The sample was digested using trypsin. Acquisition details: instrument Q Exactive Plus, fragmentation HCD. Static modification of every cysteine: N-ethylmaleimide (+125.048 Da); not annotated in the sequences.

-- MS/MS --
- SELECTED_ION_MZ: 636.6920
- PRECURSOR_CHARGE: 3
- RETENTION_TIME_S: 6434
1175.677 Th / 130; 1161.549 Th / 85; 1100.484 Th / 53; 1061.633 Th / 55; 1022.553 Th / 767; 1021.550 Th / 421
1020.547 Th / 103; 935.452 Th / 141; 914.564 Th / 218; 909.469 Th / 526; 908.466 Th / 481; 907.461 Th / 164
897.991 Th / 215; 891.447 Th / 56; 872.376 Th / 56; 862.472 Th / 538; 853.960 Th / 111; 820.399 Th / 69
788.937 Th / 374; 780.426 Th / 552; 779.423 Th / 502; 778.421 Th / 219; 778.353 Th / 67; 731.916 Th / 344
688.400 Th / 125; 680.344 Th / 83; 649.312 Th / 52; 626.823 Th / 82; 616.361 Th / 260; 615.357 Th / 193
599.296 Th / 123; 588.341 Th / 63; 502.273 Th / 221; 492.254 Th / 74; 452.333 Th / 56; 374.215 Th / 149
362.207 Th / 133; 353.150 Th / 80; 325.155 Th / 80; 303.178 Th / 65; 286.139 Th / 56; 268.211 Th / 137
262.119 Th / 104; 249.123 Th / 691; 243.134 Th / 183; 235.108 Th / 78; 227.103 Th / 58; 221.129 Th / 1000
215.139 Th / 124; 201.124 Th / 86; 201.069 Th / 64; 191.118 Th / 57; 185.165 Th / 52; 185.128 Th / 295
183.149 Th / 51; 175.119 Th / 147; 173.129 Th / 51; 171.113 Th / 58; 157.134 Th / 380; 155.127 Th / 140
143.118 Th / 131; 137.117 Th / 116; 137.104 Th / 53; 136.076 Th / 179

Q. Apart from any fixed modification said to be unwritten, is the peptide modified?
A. Yes, specifically a heavy SILAC label on K12 and a heavy SILAC label on K17.

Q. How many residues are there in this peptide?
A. Length: 17 residues.

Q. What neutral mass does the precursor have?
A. The calculation (m/z − 1.00728) × 3 returns 1907.054 Da.

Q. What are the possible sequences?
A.
1. LAFNSTVNFPNK(+8.01)DAILK(+8.01) | high

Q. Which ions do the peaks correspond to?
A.
mz,ion
137.117,y1-18
155.127,y1
157.134,a2
185.128,b2
268.211,y2
452.333,y4
588.341,y10^2
688.400,y12^2
731.916,y13^2
780.426,y14-17^2
788.937,y14^2
853.960,y15-17^2
862.472,y15^2
897.991,y16^2
914.564,y8
1061.633,y9
1175.677,y10

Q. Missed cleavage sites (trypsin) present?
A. None were missed.